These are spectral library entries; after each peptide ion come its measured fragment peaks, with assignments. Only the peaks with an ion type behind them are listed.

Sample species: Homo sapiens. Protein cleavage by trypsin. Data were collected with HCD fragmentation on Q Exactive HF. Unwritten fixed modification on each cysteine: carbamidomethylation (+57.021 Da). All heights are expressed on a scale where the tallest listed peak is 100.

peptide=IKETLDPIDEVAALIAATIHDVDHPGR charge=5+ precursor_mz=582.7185
201.122	22.8 [int. LD-CO]
211.144	17.0 [int. PI]
217.082	20.8 [int. DE-CO]
229.118	16.1 [int. LD]
242.150	17.1 [int. VAA]
245.076	43.1 [int. DE]
256.167	25.2 [int. AAL]
326.172	16.6 [int. LDP]
329.192	22.5 [y3]
344.145	21.1 [int. DEV]
466.254	51.2 [y4]
466.721	33.0 [y8^2]
467.911	15.4 [y13^3]
573.783	25.1 [y10^2]
574.284	27.8 [y10^2 13C]
585.357	13.3 [b5]
609.305	48.4 [y11^2]
644.825	100.0 [y12^2]
680.347	16.9 [y6]
682.375	26.7 [b6-H2O]
700.389	58.8 [b6]
701.370	85.6 [y13^2]
757.907	44.0 [y14^2]
793.422	31.6 [y15^2]
795.370	26.9 [y7]
828.944	39.3 [y16^2]
878.473	16.0 [y17^2]
932.428	46.7 [y8]
1025.534	12.7 [b9]
1154.591	30.2 [b10]
Probability correct: 99%